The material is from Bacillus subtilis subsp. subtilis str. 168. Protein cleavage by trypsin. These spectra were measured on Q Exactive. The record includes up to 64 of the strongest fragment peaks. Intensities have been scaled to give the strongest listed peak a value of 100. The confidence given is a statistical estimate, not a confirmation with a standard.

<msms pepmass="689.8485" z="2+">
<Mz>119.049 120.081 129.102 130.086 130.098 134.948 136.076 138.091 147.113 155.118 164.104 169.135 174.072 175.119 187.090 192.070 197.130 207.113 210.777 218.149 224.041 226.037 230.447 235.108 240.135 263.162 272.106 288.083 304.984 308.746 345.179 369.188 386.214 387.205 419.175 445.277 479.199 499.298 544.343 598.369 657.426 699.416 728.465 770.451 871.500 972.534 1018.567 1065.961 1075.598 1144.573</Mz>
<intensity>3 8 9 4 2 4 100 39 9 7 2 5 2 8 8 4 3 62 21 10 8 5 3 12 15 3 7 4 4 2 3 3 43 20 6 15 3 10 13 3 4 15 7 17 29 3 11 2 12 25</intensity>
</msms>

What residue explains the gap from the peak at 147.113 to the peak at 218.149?
The step is 71.036; alanine (A) has residue mass 71.037 and matches it.

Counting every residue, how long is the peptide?
The peptide is 14 residues long.

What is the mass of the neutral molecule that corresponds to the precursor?
Multiplying (m/z − 1.00728) by 2 gives a neutral mass of 1377.682 Da.

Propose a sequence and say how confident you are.
- AYGDDEAIVGGIAK (0.99)

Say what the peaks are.
136.076: imm(Y) | 207.113: a2 | 1144.573: y12 | 445.277: y5 | 544.343: y6 | 235.108: b2 | 218.149: y2 | 147.113: y1 | 129.102: y1-H2O | 728.465: y8 | 130.086: y1-NH3 | 288.083: internal GDD | 657.426: y7 | 972.534: y10

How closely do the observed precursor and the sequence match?
+3.5 ppm, based on a calculated m/z of 689.8461.

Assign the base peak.
Ion imm(Y) is the peak at m/z 136.076: the immonium ion of tyrosine.